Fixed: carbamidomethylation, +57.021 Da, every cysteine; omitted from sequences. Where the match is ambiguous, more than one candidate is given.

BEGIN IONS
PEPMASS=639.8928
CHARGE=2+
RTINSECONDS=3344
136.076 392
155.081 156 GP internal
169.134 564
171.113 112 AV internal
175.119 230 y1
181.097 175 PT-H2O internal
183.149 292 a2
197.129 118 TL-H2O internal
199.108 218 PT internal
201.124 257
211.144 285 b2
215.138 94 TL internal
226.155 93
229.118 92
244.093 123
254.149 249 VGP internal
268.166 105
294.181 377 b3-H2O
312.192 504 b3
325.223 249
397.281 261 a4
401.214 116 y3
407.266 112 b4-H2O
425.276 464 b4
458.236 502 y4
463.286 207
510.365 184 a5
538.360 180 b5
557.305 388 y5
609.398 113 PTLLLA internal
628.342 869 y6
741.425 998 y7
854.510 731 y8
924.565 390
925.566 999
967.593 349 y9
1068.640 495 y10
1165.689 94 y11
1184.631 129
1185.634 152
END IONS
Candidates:
- LPTLLLAVGPER: 99%
PTMs: none | Share of listed intensity explained: 70% | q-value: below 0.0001 | Measured neutral mass: 1277.771 Da | Order not shown by the fragments: P10-E11

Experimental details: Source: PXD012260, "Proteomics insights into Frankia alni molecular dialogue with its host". Sampled organism(s): Frankia alni ACN14a. Sample conditions: strain: ACN14a. Peptides were produced with trypsin as the protease. Acquired on Q Exactive.